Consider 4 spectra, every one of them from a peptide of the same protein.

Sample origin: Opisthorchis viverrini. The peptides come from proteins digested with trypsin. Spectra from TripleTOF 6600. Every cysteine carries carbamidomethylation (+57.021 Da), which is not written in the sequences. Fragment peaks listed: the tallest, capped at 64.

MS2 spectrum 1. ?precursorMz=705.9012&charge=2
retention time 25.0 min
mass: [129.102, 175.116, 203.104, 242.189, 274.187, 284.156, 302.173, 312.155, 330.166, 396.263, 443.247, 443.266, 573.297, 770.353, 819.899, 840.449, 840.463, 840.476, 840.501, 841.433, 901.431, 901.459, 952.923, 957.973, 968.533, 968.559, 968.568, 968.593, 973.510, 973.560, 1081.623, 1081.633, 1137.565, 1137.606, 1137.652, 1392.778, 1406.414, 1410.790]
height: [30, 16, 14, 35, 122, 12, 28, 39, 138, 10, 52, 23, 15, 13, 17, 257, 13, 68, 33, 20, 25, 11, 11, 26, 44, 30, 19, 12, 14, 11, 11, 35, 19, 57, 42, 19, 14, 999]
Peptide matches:
* [Acetyl]-SSILKPVAPSDVR	99%
Annotated peaks: p+ 1410.790, b3+ 330.166, y2+ 274.187, b11+ 1137.606, b4+ 443.247, b3-H2O+ 312.155, y10+ 1081.633, y9+ 968.559, a3+ 302.173, y1+ 175.116, y5+ 573.297, y8+ 840.463

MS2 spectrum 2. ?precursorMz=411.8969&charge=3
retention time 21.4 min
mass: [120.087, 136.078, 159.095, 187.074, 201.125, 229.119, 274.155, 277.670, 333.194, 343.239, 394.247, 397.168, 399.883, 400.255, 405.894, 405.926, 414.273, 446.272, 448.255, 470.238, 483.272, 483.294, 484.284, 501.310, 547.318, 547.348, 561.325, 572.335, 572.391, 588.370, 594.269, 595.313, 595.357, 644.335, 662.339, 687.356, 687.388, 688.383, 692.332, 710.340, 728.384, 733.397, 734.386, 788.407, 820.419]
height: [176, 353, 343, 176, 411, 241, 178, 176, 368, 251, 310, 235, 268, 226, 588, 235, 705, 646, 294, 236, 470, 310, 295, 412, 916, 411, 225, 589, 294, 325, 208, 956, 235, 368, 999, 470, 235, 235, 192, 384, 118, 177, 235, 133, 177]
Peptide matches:
* KITASADTLWK	99%
Annotated peaks: y5+ 662.339, y4+ 547.318, b4+ 414.273, y3+ 446.272, b6+ 572.335, p-H2O+++ 405.894, b7+ 687.356, b5+ 501.310, y2+ 333.194, y5-H2O+ 644.335, b5-H2O+ 483.294, b5-NH3+ 484.284, b3+ 343.239, y6+ 733.397, y7+ 820.419, b6-H2O++ 277.670, b8+ 788.407

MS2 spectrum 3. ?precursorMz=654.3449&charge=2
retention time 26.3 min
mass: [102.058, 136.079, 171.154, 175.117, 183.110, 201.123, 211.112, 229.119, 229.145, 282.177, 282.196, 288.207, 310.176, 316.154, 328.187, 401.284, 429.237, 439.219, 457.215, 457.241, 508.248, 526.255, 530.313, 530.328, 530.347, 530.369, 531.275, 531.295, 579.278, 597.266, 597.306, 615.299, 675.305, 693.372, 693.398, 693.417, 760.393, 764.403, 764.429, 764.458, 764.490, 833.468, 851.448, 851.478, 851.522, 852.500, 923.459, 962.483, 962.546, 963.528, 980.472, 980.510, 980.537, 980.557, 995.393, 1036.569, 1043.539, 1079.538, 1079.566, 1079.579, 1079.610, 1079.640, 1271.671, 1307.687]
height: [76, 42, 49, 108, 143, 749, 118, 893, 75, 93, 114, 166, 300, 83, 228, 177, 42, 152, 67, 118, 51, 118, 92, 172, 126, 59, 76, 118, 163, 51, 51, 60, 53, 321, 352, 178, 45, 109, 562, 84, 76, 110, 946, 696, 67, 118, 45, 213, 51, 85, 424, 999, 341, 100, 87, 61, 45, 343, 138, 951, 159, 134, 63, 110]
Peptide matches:
* EVVESAYEIIR	99%
Annotated peaks: y8+ 980.510, y9+ 1079.579, y7+ 851.448, b2+ 229.119, a2+ 201.123, y6+ 764.429, y5+ 693.398, b3-H2O+ 310.176, b3+ 328.187, y8-H2O+ 962.483, y3+ 401.284, y4+ 530.328, y2+ 288.207, b4-H2O+ 439.219, b5-H2O+ 526.255, y9-H2O++ 531.295, p+ 1307.687, y7-H2O+ 833.468, y1+ 175.117, b6+ 615.299

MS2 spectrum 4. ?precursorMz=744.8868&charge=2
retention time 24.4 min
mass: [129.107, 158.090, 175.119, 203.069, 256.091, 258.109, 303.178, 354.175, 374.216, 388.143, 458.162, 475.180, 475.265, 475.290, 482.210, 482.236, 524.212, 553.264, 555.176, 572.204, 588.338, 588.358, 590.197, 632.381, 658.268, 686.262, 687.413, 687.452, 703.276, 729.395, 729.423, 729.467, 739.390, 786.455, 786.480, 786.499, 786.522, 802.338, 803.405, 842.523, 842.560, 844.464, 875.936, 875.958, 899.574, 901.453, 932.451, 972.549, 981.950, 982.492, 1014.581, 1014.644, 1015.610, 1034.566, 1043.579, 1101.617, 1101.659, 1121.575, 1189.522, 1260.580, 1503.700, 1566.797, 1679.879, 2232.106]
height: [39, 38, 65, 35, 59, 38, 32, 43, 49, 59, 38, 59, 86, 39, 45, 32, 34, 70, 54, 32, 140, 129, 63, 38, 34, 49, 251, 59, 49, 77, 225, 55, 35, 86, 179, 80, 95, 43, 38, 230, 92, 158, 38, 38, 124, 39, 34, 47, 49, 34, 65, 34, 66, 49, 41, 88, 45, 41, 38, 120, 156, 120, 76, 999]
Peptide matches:
* DSANSDIVVITAGAR	99%
Annotated peaks: y7+ 687.413, y8+ 786.480, y6+ 588.338, y9+ 899.574, y11+ 1101.617, y5+ 475.265, y1+ 175.119, y10+ 1014.581, b6+ 590.197, b3-H2O+ 256.091, b4+ 388.143, b5+ 475.180, y4+ 374.216, b7-NH3+ 686.262, b7+ 703.276, y1-NH3+ 158.090, b2+ 203.069, y3+ 303.178, b6-H2O+ 572.204

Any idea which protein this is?
L-lactate dehydrogenase (T265_09045, A0A075A688).

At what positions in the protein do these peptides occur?
SSILKPVAPSDVR (2-14), DSANSDIVVITAGAR (81-95), EVVESAYEIIR (229-239), KITASADTLWK (311-321).

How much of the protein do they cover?
Together they cover 50 out of 328 residues (15%).